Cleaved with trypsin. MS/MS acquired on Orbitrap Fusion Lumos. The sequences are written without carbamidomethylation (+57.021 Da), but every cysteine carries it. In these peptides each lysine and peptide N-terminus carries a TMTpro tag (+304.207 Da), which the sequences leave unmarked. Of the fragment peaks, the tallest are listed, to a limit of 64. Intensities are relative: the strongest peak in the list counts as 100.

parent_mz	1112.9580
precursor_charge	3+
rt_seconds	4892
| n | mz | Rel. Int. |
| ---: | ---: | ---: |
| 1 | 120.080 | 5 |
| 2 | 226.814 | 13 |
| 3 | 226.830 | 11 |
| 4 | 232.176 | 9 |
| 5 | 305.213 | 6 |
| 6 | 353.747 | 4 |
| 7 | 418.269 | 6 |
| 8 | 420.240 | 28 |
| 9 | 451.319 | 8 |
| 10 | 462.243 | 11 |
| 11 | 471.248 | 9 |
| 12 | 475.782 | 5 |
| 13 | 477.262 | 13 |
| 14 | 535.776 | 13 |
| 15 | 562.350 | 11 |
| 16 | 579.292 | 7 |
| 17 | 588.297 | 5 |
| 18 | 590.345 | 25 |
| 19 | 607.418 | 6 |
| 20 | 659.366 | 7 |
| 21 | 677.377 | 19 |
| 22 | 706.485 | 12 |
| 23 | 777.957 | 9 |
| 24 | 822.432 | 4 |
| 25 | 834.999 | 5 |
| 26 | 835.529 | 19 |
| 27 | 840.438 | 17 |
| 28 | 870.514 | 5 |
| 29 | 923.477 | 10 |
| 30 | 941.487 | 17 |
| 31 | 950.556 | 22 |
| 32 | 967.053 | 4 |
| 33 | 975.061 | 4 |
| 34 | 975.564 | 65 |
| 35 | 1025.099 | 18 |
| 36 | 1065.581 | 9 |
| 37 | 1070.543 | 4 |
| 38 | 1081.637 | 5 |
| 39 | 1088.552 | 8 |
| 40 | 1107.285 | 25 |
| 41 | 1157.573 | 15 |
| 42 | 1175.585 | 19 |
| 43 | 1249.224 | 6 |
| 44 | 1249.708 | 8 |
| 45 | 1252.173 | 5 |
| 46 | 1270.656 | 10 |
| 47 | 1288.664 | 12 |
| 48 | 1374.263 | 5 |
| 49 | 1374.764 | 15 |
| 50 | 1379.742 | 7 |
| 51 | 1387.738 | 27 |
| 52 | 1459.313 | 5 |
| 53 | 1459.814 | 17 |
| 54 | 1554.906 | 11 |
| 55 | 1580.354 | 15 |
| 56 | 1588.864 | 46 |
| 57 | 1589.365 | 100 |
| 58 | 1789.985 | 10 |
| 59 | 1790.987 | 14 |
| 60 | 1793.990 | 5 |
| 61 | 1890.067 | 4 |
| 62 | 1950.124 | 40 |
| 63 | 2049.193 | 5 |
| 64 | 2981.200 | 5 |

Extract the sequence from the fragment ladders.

The 3+ precursor at m/z 1112.9580 corresponds to a neutral mass of 3335.852 Da.

y ladder, read from the C-terminal end, beginning with water plus a proton (19.018):
y1 451.319: +432.301 = K(+304.21)
y2 607.418: +156.099 = R
y3 706.485: +99.067 = V
y4 835.529: +129.044 = E
y5 950.556: +115.027 = D
y6 1065.581: +115.025 = D
y8 1554.906: +489.325 = possibly G + K(+304.21) (order not shown)
y? 1950.124: +395.218 = an unassigned stretch
y? 2049.193: +99.069 = V
Whole peptide (MH+) minus the last y ion: 1287.67 = an unassigned stretch

b ladder (N-terminus first), start = proton (1.007):
b1 420.240: +419.233 = D with the terminal +304.21
b2 477.262: +57.022 = G
b3 590.345: +113.083 = L/I
b4 677.377: +87.032 = S
b5 840.438: +163.061 = Y
b6 941.487: +101.049 = T
b7 1088.552: +147.065 = F
b8 1175.585: +87.033 = S
b9 1288.664: +113.079 = L/I
b10 1387.738: +99.074 = V

These steps get as far as DGLSYTFSLV{395.218}{489.325}DDEVRK, leaving the gaps open. Read L as L or I.

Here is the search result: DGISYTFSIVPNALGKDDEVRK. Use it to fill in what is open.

395.218: PNAL, 395.217 by calculation
489.325: GK(+304.21), 489.324 by calculation
Total: 3335.855 Da calculated, 3335.852 Da from the precursor.

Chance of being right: 99%
Explained peaks:
451.319	y1+
607.418	y2+
706.485	y3+
353.747	y3++
835.529	y4+
418.269	y4++
950.556	y5+
475.782	y5++
1065.581	y6+
1554.906	y8+
777.957	y8++
1950.124	y12+
975.564	y12++
2049.193	y13+
1025.099	y13++
1081.637	y14++
1249.224	y17++
1374.263	y19++
1459.313	y21++
420.240	b1+
477.262	b2+
590.345	b3+
677.377	b4+
840.438	b5+
941.487	b6+
1088.552	b7+
1175.585	b8+
1288.664	b9+
1387.738	b10+
967.053	y12-NH3++
659.366	b4-H2O+
822.432	b5-H2O+
923.477	b6-H2O+
1070.543	b7-H2O+
1157.573	b8-H2O+
1270.656	b9-H2O+
562.350	a3+
1107.285	p-NH3+++
120.080	imm(F)
305.213	tag ion
1374.764	y19++ 13C
1459.814	y21++ 13C